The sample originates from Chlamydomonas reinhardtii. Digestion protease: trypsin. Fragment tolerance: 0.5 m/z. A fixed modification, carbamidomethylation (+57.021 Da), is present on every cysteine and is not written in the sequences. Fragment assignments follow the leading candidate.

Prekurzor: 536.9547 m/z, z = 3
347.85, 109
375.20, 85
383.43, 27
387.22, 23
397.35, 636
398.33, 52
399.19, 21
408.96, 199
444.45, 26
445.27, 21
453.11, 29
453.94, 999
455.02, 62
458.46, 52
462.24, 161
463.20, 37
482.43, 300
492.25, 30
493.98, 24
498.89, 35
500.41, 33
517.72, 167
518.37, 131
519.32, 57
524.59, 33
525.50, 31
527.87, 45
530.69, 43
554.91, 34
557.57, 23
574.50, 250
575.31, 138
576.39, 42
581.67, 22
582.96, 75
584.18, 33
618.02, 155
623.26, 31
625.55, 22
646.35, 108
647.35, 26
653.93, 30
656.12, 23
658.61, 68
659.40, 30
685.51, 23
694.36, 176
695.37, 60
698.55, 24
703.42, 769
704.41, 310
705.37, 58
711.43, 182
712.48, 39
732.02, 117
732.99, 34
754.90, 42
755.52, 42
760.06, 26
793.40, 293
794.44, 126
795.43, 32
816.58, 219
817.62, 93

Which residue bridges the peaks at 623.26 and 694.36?
Gap 71.10: alanine (A), residue mass 71.04.

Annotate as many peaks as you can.
347.85: b6++, 375.20: y3+, 397.35: b7++, 408.96: y8++, 453.94: b8++, 462.24: y4+, 463.20: y4+ isotope, 482.43: b9++, 517.72: b10++, 574.50: b11++, 575.31: y5+, 576.39: y5+ isotope, 618.02: b12++, 623.26: b5+, 646.35: y6+, 647.35: y6+ isotope, 694.36: b6+, 695.37: b6+ isotope, 703.42: y7+, 704.41: y7+ isotope, 732.02: b14++, 793.40: b7+, 794.44: b7+ isotope, 816.58: y8+, 817.62: y8+ isotope

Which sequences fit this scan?
HIDEQAVLGAISVEK
ID confidence: near certain, 99%

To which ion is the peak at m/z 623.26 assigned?
The identity of the m/z 623.26 peak is b5+: the first 5 residues (HIDEQ), charge 1+.